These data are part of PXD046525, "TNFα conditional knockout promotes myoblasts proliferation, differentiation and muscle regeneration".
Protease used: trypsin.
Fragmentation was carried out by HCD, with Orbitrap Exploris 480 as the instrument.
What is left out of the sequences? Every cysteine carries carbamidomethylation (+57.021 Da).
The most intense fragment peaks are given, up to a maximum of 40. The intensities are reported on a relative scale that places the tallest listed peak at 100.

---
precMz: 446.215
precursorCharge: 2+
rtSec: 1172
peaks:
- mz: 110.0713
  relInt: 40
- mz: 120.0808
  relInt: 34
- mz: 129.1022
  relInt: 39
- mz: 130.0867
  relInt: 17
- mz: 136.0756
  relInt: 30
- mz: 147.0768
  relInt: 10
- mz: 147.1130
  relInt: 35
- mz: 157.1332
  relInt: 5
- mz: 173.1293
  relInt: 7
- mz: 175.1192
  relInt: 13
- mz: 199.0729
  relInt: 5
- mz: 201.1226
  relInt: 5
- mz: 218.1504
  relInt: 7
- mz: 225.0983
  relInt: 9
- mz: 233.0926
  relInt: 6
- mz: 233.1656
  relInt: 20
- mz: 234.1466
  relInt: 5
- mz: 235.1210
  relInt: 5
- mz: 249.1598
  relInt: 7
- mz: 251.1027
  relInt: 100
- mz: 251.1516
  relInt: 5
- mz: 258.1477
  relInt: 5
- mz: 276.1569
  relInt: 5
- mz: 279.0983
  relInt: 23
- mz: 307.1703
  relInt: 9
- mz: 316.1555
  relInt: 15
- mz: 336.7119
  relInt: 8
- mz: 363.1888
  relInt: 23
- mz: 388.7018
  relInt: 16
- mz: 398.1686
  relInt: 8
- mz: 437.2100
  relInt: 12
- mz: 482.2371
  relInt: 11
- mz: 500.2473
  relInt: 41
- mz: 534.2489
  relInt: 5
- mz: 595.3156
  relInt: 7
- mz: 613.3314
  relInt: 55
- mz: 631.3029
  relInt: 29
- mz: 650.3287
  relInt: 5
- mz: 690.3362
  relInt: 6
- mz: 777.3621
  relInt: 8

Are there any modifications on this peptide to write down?
No, there is none to report.

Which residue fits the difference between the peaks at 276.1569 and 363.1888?
Observed difference: 87.0319. Matching residue: serine (S). Residue mass: 87.0320.

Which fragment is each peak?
{"110.0713": "imm. H", "129.1022": "y1-18", "130.0867": "y1-17", "136.0756": "imm. Y", "147.1130": "y1", "225.0983": "int. HS", "251.1027": "a2", "251.1516": "int. LH", "258.1477": "y2-18", "276.1569": "y2", "279.0983": "b2", "307.1703": "y5^2", "363.1888": "y3", "388.7018": "y6^2", "437.2100": "precursor-18^2", "482.2371": "y4-18", "500.2473": "y4", "595.3156": "y5-18", "613.3314": "y5"}

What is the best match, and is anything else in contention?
{"DYLHSEK": "99%"}

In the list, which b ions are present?
b2.

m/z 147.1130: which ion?
m/z: 147.1130 | Ion: y1 | Description: the last residue (K), charge 1+

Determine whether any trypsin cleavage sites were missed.
No, none.